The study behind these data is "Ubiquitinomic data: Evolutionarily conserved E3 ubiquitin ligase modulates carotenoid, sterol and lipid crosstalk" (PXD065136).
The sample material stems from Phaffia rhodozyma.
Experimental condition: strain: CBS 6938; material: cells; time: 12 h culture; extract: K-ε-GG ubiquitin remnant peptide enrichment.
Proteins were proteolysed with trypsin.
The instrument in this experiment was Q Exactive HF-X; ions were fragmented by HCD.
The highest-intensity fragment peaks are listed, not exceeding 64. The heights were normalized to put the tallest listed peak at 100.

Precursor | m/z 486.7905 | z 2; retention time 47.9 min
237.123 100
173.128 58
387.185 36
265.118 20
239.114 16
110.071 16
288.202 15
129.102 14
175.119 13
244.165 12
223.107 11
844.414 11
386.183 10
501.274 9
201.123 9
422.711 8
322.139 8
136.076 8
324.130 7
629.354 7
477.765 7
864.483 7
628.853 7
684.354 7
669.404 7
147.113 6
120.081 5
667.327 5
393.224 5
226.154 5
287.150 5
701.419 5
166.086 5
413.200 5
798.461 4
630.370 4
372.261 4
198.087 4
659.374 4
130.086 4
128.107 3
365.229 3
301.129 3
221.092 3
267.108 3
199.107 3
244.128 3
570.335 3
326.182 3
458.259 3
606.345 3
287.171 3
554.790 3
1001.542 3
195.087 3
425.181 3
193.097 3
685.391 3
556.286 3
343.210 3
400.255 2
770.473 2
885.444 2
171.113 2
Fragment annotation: Imm-F (120.081), y1 (175.119), b2-NH3 (287.150), y3-NH3 (326.182), y3 (343.210), y5 (570.335), b5 (630.370), y6 (669.404), b7 (798.461)
Top hit: FRVNLPAR
Certainty: likely
Measured neutral mass: 971.566 Da